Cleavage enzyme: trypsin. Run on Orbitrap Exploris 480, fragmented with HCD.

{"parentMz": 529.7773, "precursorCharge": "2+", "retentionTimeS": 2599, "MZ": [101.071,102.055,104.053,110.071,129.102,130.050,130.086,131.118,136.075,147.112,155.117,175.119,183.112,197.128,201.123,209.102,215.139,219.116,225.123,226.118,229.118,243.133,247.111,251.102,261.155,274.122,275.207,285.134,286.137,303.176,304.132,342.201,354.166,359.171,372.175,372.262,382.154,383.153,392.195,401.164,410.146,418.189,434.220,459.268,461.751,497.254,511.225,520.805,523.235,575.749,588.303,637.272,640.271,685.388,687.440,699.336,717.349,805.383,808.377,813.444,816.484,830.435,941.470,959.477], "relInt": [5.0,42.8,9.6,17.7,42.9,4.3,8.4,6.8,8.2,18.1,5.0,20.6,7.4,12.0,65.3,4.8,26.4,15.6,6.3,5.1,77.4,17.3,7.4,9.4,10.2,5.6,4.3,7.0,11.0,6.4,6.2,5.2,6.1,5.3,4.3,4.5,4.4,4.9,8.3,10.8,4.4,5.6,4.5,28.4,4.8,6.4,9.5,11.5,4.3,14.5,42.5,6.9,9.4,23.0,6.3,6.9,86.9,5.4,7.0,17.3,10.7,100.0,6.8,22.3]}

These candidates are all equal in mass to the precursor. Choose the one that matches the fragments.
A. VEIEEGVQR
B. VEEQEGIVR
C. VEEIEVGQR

It's A: VEIEEGVQR. Matching b and y ions: 9 for A, 4 for B and 7 for C.

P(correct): 99%
Peak identities:
101.071,immonium Q
102.055,immonium E
175.119,y1
201.123,a2
215.139,EI-28 internal
225.123,EI-18 internal
229.118,b2
243.133,EI internal
286.137,EGV internal
303.176,y2
342.201,b3
354.166,EIE-18 internal
372.175,EIE internal
459.268,y4
588.303,y5
699.336,y6-18
717.349,y6
830.435,y7
941.470,y8-18
959.477,y8